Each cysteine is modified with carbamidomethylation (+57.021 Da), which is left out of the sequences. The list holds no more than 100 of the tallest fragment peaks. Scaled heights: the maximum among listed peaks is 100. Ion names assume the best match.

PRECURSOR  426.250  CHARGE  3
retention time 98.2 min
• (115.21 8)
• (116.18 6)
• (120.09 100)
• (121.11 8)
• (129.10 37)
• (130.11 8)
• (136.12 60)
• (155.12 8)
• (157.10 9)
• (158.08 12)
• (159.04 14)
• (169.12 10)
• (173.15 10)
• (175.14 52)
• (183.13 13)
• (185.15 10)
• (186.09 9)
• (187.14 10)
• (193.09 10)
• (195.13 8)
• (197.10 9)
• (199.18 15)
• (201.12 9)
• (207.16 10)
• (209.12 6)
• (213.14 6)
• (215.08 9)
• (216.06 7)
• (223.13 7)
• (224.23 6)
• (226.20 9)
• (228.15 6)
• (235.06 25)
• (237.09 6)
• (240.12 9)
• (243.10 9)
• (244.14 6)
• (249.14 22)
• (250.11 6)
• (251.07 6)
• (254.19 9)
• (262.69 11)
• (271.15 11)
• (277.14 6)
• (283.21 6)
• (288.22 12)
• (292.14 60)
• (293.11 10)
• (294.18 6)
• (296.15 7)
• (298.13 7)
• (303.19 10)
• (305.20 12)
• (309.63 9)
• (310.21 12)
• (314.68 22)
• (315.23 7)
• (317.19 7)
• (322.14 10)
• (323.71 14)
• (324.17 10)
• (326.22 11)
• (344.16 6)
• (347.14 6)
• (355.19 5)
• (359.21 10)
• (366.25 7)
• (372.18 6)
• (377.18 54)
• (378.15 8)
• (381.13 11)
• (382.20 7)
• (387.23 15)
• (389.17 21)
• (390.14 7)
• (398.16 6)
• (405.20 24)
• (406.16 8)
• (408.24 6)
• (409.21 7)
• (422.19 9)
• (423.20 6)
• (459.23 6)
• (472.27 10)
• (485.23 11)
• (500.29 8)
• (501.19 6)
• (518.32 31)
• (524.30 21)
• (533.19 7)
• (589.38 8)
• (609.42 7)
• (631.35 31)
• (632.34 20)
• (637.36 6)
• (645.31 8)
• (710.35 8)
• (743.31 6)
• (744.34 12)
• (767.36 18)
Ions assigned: 175.14 (y1 +R) | 322.14 (y2 +F) | 524.30 (y4 +TT) | 637.36 (y5 +L) | 518.32 (y8²⁺ +REL) | 398.16 (b3 +QLR) | 377.18 (b6²⁺ +ELL) | 157.10 (y1-H2O) | 305.20 (y2-NH3) | 405.20 (y3-H2O) | 120.09 (imm. F) | 406.16 (y3-H2O 13C)
Match: QLRELLTTFR (almost certain)
Calculated mass: 1275.7299 Da; Bond coverage: 6 of 9; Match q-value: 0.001; Residues the ladder does not order: Q1-L2, E4-L5

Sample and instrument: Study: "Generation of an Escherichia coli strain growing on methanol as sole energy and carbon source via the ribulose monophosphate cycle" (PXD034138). Derived from Escherichia coli. Recorded for this sample: material: cells. Digestion of the proteins employed trypsin. Spectrometer: Orbitrap Fusion Lumos. Fragment masses are of low resolution, good to about 0.5 m/z.